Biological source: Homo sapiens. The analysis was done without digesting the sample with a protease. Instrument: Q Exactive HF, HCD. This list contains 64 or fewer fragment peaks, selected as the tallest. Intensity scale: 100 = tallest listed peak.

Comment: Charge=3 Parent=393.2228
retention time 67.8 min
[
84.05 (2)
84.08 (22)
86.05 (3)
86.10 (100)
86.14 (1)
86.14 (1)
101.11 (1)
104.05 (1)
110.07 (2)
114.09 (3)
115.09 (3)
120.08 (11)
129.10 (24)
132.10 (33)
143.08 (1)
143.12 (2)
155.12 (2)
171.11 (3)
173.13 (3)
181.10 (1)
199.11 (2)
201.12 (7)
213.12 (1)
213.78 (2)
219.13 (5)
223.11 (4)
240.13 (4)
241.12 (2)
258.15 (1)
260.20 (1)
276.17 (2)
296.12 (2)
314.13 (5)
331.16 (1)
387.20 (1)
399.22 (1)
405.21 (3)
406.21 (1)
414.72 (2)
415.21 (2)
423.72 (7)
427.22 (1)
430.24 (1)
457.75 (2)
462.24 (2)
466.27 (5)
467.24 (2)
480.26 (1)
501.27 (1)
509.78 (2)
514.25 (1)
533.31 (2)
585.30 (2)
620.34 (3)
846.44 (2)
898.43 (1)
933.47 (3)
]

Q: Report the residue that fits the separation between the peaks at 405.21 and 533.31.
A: They sit 128.10 apart, and that matches lysine (K) (residue mass 128.09).

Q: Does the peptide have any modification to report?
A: Modifications to report: none.

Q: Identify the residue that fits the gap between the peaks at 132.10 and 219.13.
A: Observed difference: 87.03. Matching residue: serine (S). Residue mass: 87.03.

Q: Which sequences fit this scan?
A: KEFKPTDISL (confidence 0.99)

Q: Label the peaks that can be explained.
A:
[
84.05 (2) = imm. E-H2O
84.08 (22) = imm. K-NH3
86.05 (3) = unassigned
86.10 (100) = imm. L/I
86.14 (1) = unassigned
86.14 (1) = unassigned
101.11 (1) = a1
104.05 (1) = unassigned
110.07 (2) = unassigned
114.09 (3) = y1-H2O
115.09 (3) = unassigned
120.08 (11) = imm. F
129.10 (24) = unassigned
132.10 (33) = y1
143.08 (1) = unassigned
143.12 (2) = unassigned
155.12 (2) = unassigned
171.11 (3) = internal-PT-CO
173.13 (3) = unassigned
181.10 (1) = internal-PT-H2O
199.11 (2) = internal-PT
201.12 (7) = y2-H2O
213.12 (1) = unassigned
213.78 (2) = unassigned
219.13 (5) = y2
223.11 (4) = unassigned
240.13 (4) = b2-H2O
241.12 (2) = b2-NH3
258.15 (1) = b2
260.20 (1) = unassigned
276.17 (2) = internal-FK
296.12 (2) = internal-PTD-H2O
314.13 (5) = internal-PTD
331.16 (1) = unassigned
387.20 (1) = b3-H2O
399.22 (1) = unassigned
405.21 (3) = b3
406.21 (1) = unassigned
414.72 (2) = b7-H2O++
415.21 (2) = b7-NH3++
423.72 (7) = b7++
427.22 (1) = internal-PTDI
430.24 (1) = unassigned
457.75 (2) = unassigned
462.24 (2) = unassigned
466.27 (5) = unassigned
467.24 (2) = unassigned
480.26 (1) = b8++
501.27 (1) = unassigned
509.78 (2) = unassigned
514.25 (1) = internal-PTDIS
533.31 (2) = b4
585.30 (2) = unassigned
620.34 (3) = unassigned
846.44 (2) = b7
898.43 (1) = unassigned
933.47 (3) = unassigned
]

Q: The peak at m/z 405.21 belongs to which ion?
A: For m/z 405.21, the assignment is b3: the first 3 residues (KEF), charge 1+.

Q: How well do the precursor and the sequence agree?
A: m/z calculated: 393.2203. Resulting error: +6.4 ppm.

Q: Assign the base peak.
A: Peak m/z 86.10 -> imm. L/I: the immonium ion of leucine or isoleucine.

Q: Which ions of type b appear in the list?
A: b2, b3, b4, b7 and b8.